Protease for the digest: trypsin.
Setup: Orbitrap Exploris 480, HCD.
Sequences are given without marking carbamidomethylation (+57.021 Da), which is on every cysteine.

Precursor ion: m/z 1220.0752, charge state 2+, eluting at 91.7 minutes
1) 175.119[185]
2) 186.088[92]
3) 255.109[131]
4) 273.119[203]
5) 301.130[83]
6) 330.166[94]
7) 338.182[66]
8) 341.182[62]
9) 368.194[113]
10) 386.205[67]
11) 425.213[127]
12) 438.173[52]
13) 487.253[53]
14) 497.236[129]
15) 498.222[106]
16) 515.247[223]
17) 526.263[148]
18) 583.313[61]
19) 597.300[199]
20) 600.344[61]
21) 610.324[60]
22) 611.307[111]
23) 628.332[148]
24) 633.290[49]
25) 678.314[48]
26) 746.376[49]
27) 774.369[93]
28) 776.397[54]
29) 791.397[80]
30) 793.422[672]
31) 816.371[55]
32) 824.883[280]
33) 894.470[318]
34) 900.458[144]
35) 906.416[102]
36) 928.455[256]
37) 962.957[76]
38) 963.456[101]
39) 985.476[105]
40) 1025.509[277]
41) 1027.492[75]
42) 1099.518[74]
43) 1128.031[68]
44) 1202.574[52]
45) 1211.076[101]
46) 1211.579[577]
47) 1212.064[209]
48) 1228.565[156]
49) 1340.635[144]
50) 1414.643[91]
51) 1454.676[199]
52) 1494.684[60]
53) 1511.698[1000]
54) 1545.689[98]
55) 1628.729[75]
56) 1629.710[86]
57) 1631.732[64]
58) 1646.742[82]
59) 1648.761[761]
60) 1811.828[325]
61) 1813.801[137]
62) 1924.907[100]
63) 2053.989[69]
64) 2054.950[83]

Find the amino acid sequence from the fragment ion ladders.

The neutral mass is 2438.136 Da for the 2+ precursor at m/z 1220.0752.

Start at 19.018 (water plus a proton) and follow the y series from the C-terminus:
y1 175.119: +156.101 = R
y2 338.182: +163.063 = Y
y3 425.213: +87.031 = S
y4 526.263: +101.050 = T
y5 597.300: +71.037 = A
y7 793.422: +196.122 = a gap consistent with P + V
y8 894.470: +101.048 = T
y9 1025.509: +131.039 = M
y11 1340.635: +315.126 = a gap consistent with E + W
y12 1454.676: +114.041 = N
y13 1511.698: +57.022 = G
y14 1648.761: +137.063 = H
y15 1811.828: +163.067 = Y
y16 1924.907: +113.079 = L/I
Last y ion to MH+: 514.24 = a gap that this step does not resolve

Stepping through the b ions from the N-terminus, beginning from a proton (1.007):
b2 186.088: +185.081 = a gap consistent with A + N, or G + Q
b3 273.119: +87.031 = S
b4 386.205: +113.086 = L/I
b5 515.247: +129.042 = E
b6 628.332: +113.085 = L/I
b7 791.397: +163.065 = Y
b8 928.455: +137.058 = H
b9 985.476: +57.021 = G
b10 1099.518: +114.042 = N
b11 1228.565: +129.047 = E
b12 1414.643: +186.078 = W
b13 1545.689: +131.046 = M
b14 1646.742: +101.053 = T

What the steps support is [gap 185.081]SLELYHGNEWMT[gap 196.122]ATSYR; they leave the rest open. L is written for L/I.

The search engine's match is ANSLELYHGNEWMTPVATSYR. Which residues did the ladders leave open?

AN weighs 185.080, for the gap of 185.081.
PV weighs 196.121, for the gap of 196.122.
Whole peptide: calculated 2438.132 Da, measured 2438.136.

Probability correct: 99%
Fragment ions: 175.119 [y1], 338.182 [y2], 425.213 [y3], 526.263 [y4], 597.300 [y5], 793.422 [y7], 894.470 [y8], 1025.509 [y9], 1340.635 [y11], 1454.676 [y12], 1511.698 [y13], 1648.761 [y14], 824.883 [y14^2+], 1811.828 [y15], 906.416 [y15^2+], 1924.907 [y16], 962.957 [y16^2+], 186.088 [b2], 273.119 [b3], 386.205 [b4], 515.247 [b5], 628.332 [b6], 791.397 [b7], 928.455 [b8], 985.476 [b9], 1099.518 [b10], 1228.565 [b11], 1414.643 [b12], 1545.689 [b13], 1646.742 [b14], 776.397 [y7-17], 1494.684 [y13-17], 1631.732 [y14-17], 816.371 [y14-17^2+], 255.109 [b3-18], 368.194 [b4-18], 497.236 [b5-18], 498.222 [b5-17], 610.324 [b6-18], 611.307 [b6-17], 774.369 [b7-17], 1628.729 [b14-18], 1629.710 [b14-17], 487.253 [a5], 900.458 [a8], 1211.076 [precursor-18^2+], 301.130 [internal YH], 330.166 [internal SLE], 438.173 [internal HGNE], 963.456 [y16^2+ M+1]